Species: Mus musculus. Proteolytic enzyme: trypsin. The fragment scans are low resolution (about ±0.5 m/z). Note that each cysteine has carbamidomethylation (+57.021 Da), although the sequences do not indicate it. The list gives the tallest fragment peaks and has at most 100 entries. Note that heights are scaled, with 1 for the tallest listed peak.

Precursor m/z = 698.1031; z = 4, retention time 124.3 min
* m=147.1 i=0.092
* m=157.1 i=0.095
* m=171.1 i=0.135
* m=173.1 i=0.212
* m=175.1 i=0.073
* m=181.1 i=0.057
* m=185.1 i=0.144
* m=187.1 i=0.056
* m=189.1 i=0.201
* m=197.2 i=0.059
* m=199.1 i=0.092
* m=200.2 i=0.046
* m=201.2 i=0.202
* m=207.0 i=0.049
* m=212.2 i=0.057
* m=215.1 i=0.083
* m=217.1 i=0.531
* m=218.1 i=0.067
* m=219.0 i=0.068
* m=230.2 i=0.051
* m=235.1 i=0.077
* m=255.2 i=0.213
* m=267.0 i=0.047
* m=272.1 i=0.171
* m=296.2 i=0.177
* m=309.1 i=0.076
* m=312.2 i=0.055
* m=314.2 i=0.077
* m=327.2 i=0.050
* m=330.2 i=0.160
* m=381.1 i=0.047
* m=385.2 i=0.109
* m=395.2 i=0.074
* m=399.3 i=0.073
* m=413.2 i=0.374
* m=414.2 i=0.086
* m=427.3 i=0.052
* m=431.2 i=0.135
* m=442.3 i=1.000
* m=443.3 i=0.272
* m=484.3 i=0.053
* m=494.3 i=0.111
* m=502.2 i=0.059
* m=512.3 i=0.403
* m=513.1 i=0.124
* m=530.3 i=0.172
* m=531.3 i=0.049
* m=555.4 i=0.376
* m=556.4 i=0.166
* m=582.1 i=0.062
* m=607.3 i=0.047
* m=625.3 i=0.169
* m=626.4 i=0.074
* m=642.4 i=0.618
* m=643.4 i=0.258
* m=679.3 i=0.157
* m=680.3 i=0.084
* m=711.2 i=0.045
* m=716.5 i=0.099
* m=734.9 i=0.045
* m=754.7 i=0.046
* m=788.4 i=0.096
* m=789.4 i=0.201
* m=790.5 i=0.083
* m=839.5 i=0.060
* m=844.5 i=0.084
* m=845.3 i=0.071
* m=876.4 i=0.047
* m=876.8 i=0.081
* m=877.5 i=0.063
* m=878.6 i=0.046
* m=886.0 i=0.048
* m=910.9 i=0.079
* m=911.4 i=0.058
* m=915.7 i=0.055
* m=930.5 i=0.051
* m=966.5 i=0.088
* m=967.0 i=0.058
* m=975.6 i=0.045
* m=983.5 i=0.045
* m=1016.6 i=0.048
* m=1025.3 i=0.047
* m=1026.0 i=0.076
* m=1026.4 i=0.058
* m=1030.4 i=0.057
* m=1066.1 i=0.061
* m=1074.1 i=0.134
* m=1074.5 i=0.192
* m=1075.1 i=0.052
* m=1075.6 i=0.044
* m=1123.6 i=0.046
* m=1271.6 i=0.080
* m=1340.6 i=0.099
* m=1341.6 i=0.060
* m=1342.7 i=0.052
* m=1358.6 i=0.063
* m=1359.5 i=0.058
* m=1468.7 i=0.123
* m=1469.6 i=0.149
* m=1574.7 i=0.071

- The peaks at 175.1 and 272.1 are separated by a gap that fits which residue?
  A difference of 97.0 is observed; it matches proline (P), residue mass 97.1.

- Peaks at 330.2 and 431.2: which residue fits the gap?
  Between the peaks lies a gap of 101.0, matching threonine (T), for which the residue mass is 101.0.

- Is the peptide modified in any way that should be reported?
  No reportable modification.

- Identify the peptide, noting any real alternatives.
  SELTVIPTQGGTHPTFSCSFSLGLPR
Match probability: 0.99
Competing matches: none close

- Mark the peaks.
  y1-H2O	157.1
y1	175.1
a2	189.1
b2-H2O	199.1
b2	217.1
y2-NH3	255.2
y2	272.1
b3-H2O	312.2
b3	330.2
y3	385.2
y7++	395.2
b4-H2O	413.2
b4-H2O M+1	414.2
b4	431.2
y4	442.3
y4 M+1	443.3
b5-H2O	512.3
b5-H2O M+1	513.1
b5	530.3
b5 M+1	531.3
y5	555.4
y5 M+1	556.4
b6-H2O or y6-NH3	625.3
y6	642.4
y20+++	716.5
y13++	734.9
y7	789.4
y7 M+1	790.5
b17++	877.5
y17++	910.9
b10	1026.4
y20++	1074.1
y10	1123.6
y13	1468.7

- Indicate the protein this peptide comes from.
  Advanced glycosylation end product-specific receptor (Ager, Q62151), residues 189 to 214.